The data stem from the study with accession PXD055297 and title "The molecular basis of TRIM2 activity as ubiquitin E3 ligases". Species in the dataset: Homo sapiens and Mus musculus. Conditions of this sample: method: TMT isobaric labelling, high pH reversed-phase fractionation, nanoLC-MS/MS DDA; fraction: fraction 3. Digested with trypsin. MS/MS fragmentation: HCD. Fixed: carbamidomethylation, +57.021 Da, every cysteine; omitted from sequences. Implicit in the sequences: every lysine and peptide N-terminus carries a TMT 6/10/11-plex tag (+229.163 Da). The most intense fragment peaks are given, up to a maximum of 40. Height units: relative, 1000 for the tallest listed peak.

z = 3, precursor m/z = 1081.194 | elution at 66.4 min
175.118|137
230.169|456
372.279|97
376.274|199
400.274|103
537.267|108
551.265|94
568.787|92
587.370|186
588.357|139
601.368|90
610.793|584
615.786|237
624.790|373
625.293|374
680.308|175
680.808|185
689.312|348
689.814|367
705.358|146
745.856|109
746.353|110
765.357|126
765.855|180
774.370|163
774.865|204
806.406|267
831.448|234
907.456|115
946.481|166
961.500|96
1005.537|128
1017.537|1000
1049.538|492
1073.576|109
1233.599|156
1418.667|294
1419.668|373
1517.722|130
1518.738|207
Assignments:
175.118,y1 +R
601.368,y5
831.448,y7 +TE
946.481,y8 +D
1233.599,y11 +TAD
1418.667,y14 +GGA
1517.722,y15 +V
705.358,b5
806.406,b6 +T
907.456,b7 +T
230.169,intact tag
1419.668,y14 isotope
1518.738,y15 isotope
Sequence: TASSETTM[+15.9949]EEELGLVGGATADDTEAELIR 90%
Matched intensity: 30% | Backbone bonds with an ion: 10 of 28 | Protein match: Condensin complex subunit 1 (Ncapd2, Q8K2Z4) | Residues: 959-987 | Residues whose order the peaks leave open: T1-E5, M8-L14, G16-A18, T19-D21, T23-E24, A25-I28